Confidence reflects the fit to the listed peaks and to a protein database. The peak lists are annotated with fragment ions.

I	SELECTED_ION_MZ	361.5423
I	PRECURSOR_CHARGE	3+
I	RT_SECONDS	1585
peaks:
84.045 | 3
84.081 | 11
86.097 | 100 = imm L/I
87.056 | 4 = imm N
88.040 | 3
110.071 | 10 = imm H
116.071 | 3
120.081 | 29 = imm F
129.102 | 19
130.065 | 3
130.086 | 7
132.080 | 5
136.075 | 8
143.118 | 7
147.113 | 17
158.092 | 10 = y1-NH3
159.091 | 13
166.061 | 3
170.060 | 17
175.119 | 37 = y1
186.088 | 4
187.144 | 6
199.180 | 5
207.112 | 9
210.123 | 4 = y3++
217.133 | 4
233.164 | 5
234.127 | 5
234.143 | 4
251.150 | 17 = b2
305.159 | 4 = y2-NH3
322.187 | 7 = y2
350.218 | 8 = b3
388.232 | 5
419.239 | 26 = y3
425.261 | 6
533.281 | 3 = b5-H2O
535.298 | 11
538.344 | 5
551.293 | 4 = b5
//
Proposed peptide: LHVSNIPFR (very strong)
Formula: C50H79N15O12
Error: +1.7 ppm
Explained intensity: 58%
Backbone bonds with an ion: 6 of 8
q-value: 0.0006
Order not fixed by the main ion series: L1-H2, S4-N5

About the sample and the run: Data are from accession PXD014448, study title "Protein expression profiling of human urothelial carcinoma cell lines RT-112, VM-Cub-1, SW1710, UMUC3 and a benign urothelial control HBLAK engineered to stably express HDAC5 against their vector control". This one is from Homo sapiens. Recorded for this sample: strain: HBLAK; material: cultured cells; genotype: empty vector control; health: benign urothelial; medium: CnT-Prime epithelial culture medium. Digestion protease: trypsin. Spectra were acquired by HCD fragmentation; the instrument was Q Exactive.